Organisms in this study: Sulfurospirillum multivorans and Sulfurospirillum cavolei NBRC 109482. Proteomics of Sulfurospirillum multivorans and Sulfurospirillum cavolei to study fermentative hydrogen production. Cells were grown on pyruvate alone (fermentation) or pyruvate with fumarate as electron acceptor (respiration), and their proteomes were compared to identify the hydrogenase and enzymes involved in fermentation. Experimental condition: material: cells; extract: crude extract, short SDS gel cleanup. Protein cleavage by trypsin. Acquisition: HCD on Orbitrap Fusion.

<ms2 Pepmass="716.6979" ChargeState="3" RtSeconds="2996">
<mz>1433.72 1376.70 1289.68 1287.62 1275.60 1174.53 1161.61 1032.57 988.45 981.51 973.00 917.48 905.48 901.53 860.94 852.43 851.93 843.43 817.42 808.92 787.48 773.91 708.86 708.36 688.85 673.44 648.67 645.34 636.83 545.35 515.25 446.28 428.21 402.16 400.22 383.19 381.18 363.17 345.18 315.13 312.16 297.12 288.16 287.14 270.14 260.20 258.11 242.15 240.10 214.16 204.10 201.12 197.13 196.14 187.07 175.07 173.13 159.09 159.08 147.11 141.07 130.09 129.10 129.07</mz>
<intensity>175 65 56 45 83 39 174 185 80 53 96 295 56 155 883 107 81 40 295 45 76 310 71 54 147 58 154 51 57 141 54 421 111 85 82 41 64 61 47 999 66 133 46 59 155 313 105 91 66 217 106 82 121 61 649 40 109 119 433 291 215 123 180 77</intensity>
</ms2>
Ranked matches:
- GEQISSIGSQEMNNKVWLK, 0.99
Theoretical neutral mass: 2147.0681 Da
Error: +1.8 ppm
Matched intensity: 87%
Bond coverage: 17 of 18
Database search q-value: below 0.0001
From protein: L-asparagine amidohydrolase (ansA, A0AA86AQI4)
Residues: 70-88
Observed mass: 2147.072 Da
Fragment annotation: {"y1 +K": 147.11, "y2 +L": 260.20, "y3 +W": 446.28, "y4 +V": 545.35, "y5 +K": 673.44, "y6 +N": 787.48, "y7 +N": 901.53, "y8 +M": 1032.57, "y9 +E": 1161.61, "y10 +Q": 1289.68, "y10^2+": 645.34, "y11 +S": 1376.70, "y11^2+": 688.85, "y12 +G": 1433.72, "y13^2+ +I": 773.91, "y14^2+ +S": 817.42, "y15^2+ +S": 860.94, "y16^2+ +I": 917.48, "y17^2+ +Q": 981.51, "b2 +GE": 187.07, "b3 +Q": 315.13, "b4 +I": 428.21, "b5 +S": 515.25, "y1-H2O": 129.10, "y1-NH3": 130.09, "y10-NH3^2+": 636.83, "y12-H2O^2+": 708.36, "y12-NH3^2+": 708.86, "y14-NH3^2+": 808.92, "y15-H2O^2+": 851.93, "y15-NH3^2+": 852.43, "y17-NH3^2+": 973.00, "b3-H2O": 297.12, "a2": 159.08, "a3": 287.14, "a4": 400.22, "internal-IS-CO": 173.13, "internal-SS": 175.07, "internal-IS": 201.12, "internal-QI-CO": 214.16, "internal-EQ-H2O": 240.10, "internal-QI": 242.15, "internal-EQ": 258.11, "internal-ISS-H2O": 270.14, "internal-ISS": 288.16, "internal-SSIG": 345.18, "internal-GSQE": 402.16, "Imm-W": 159.09}